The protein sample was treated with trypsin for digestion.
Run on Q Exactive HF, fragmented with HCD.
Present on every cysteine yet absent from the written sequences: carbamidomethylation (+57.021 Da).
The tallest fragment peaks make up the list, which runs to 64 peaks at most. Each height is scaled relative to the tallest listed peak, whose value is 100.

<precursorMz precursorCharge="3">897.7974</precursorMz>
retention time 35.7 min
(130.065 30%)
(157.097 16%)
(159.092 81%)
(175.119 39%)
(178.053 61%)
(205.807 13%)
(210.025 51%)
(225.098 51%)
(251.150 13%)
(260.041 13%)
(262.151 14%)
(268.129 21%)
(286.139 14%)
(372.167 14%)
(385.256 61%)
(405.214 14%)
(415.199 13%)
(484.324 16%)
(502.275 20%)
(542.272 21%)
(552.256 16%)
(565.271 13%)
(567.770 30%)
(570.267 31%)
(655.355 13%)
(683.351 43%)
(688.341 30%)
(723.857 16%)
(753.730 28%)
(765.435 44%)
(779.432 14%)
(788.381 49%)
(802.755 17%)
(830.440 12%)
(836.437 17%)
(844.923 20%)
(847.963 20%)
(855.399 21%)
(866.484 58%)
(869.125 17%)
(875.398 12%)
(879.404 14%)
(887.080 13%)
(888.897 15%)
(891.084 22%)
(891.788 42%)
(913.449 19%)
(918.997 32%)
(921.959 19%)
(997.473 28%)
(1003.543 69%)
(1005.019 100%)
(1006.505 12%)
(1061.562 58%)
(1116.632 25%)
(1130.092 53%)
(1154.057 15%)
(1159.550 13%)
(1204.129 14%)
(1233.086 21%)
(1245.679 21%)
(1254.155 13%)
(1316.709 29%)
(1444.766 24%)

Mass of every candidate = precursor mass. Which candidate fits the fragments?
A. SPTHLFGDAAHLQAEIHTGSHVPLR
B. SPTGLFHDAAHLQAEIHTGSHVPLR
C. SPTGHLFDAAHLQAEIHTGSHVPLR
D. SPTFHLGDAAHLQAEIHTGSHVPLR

Best fit: D

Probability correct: 99%
Fragment annotation:
157.097	a2
175.119	y1
225.098	internal SH
251.150	internal HL
268.129	b3-H2O
286.139	b3
385.256	y3
415.199	b4-H2O
484.324	y4
502.275	y9(2+)
542.272	a5
552.256	b5-H2O
567.770	b11(2+)
570.267	b5
655.355	a6
683.351	b6
688.341	b13(2+)
723.857	b14(2+)
765.435	y7
779.432	y14(2+)
788.381	b15(2+)
802.755	y22(3+)
836.437	y23(3+)
844.923	b16(2+)
847.963	y15(2+)
855.399	b8
866.484	y8
891.788	precursor-H2O(3+)
913.449	b17(2+)
918.997	y17(2+)
997.473	b10
1003.543	y9
1005.019	y19(2+)
1061.562	y20(2+)
1116.632	y10
1130.092	y21(2+)
1154.057	b22(2+)
1245.679	y11
1254.155	y23(2+)
1316.709	y12
1444.766	y13